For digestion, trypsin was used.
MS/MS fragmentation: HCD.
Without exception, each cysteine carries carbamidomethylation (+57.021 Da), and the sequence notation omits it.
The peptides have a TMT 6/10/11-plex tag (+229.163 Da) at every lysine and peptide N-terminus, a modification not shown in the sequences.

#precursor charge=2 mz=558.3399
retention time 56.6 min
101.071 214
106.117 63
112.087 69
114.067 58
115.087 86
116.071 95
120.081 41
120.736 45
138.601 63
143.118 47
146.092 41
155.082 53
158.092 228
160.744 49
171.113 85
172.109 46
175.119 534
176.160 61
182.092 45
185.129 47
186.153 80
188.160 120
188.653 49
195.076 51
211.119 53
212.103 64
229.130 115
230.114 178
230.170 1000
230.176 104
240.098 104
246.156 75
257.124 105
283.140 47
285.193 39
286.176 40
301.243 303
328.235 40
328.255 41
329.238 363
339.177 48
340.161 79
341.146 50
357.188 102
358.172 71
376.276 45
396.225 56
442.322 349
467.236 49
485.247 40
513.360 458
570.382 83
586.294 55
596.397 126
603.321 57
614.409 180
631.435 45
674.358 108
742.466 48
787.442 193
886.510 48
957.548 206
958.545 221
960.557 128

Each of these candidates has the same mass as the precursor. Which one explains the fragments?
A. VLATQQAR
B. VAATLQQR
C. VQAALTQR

The answer is A. The number of matched b and y ions is 10 for A, 3 for B and 3 for C.

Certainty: almost certain, 99%
Ions assigned: 175.119 [y1], 246.156 [y2], 603.321 [y5], 674.358 [y6], 787.442 [y7], 329.238 [b1], 442.322 [b2], 513.360 [b3], 614.409 [b4], 742.466 [b5], 158.092 [y1-NH3], 229.130 [y2-NH3], 357.188 [y3-NH3], 485.247 [y4-NH3], 586.294 [y5-NH3], 596.397 [b4-H2O], 301.243 [a1], 185.129 [LA internal], 212.103 [TQ-H2O internal], 230.114 [TQ internal], 257.124 [QQ internal], 286.176 [LAT internal], 340.161 [TQQ-H2O internal], 358.172 [TQQ internal], 101.071 [Q immonium], 112.087 [R-NH3 immonium], 230.170 [whole tag]